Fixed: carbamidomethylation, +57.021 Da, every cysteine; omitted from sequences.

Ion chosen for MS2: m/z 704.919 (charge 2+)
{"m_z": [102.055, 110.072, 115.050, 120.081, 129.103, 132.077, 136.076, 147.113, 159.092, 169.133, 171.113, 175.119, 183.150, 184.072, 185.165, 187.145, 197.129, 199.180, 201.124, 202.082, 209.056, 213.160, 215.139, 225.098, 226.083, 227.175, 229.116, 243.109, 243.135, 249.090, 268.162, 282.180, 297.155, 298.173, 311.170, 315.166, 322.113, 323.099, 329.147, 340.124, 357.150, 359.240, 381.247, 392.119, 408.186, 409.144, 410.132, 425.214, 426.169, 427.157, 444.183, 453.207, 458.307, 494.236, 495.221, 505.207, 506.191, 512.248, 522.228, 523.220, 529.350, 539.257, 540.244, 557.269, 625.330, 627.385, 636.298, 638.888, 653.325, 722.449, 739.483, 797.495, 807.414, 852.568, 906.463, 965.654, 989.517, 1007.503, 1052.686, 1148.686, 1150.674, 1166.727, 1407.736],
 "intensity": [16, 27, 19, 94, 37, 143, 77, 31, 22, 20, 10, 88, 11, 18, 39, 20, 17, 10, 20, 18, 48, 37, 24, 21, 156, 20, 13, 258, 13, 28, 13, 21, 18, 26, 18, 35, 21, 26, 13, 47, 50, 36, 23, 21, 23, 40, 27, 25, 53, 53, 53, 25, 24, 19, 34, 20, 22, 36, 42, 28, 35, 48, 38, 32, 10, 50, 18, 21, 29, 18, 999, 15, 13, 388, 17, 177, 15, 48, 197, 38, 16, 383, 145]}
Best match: NQNSLLPIAVLAR
Assignment confidence: 99%
Chemical formula: C62H109N19O18 | Bonds covered: 9 of 12 | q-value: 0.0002 | Protein: V-type proton ATPase subunit H (SMACR_04272, A0A8S9A232) | Measured neutral mass: 1407.823 Da | Residues whose order the peaks leave open: N1-Q2, P7-I8, L11-A12
Marked peaks: 739.48: y7 | 852.57: y8 | 1166.73: y11 | 243.11: b2 | 1052.69: y10 | 965.65: y9 | 226.08: b2-NH3 | 175.12: y1 | 427.16: b4-NH3 | 444.18: b4 | 357.15: b3 | 539.26: b5-H2O | 340.12: b3-NH3 | 185.17: internal VL-CO | 540.24: b5-NH3 | 213.16: internal VL | 359.24: y3 | 529.35: y5 | 315.17: internal NSL | 557.27: b5 | 653.33: b6-NH3 | 458.31: y4 | 638.89: y12-H2O^2+ | 282.18: internal PIA | 225.10: b2-H2O | 201.12: internal SL | 227.18: internal LL | 202.08: internal NS | 297.16: internal NSL-H2O | 184.07: internal NS-H2O | 171.11: internal AV | 199.18: internal LL-CO

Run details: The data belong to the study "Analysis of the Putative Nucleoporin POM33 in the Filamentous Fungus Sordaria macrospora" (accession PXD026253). Sample: Sordaria macrospora. Conditions of this sample: material: mycelium; medium: biomalt maize medium (BMM), liquid; time: 3 days growth; extract: anti-TagRFP-T pulldown, in-gel tryptic digest. The protein sample was treated with trypsin for digestion. The experiment used Q Exactive HF as its mass spectrometer. Note that fragments of known charge are reported as if singly charged.